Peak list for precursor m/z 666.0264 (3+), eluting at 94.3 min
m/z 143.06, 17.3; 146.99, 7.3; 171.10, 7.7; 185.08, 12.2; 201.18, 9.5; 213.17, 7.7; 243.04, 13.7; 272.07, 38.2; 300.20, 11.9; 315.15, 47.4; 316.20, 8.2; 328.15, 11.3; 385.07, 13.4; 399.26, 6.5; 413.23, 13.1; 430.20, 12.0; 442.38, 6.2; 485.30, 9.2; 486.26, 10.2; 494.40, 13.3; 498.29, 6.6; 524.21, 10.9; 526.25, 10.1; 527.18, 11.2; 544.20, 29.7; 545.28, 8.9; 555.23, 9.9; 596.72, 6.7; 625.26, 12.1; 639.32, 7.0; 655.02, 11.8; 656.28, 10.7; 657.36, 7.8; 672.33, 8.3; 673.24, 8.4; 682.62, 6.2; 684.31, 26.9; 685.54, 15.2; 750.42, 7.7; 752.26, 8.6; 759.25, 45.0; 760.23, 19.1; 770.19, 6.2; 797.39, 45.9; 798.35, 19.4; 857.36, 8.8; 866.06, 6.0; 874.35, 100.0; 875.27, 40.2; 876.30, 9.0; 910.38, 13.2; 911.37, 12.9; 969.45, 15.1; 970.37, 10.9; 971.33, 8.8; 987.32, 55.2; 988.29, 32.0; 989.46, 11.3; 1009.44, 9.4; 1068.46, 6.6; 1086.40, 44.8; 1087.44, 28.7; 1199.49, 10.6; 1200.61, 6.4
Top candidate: AAELGLELIVLDSQNDPAK, confident, 99%
Elemental formula: C87H146N22O31; Intensity explained: 72%; Bond coverage: 15 of 18; Protein match: Sugar-binding domain protein (HMPREF0389_00295, D6GRT9); Position in protein: 63-81; Protein's organism: Filifactor alocis; Measured neutral mass: 1995.057 Da; Order taken from the database: G5-L6, P17-A18
Peak identities:
y8: 874.35
y9: 987.32
y3: 315.15
b8: 797.39
y7: 759.25
y10: 1086.40
y8 isotope: 875.27
b3: 272.07
y9 isotope: 988.29
y5: 544.20
y10 isotope: 1087.44
b7: 684.31
b8 isotope: 798.35
y7 isotope: 760.23
b2: 143.06
b4: 385.07
y9²⁺: 494.40
b9: 910.38
y4: 430.20
y5-NH3 or a6: 527.18
a7: 656.28
y11: 1199.49
y5-H2O: 526.25
b6: 555.23
b10: 1009.44
y9-H2O²⁺: 485.30
y5 isotope: 545.28
y8-NH3: 857.36
y6: 672.33
y1: 146.99
y10-H2O: 1068.46
b8²⁺: 399.26
y11 isotope: 1200.61

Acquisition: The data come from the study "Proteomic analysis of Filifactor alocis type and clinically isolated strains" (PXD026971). Sample origin: Filifactor alocis. The peptides result from digestion with trypsin. Measured on Orbitrap Fusion (HCD). Fragment masses are of low resolution, good to about 0.5 m/z.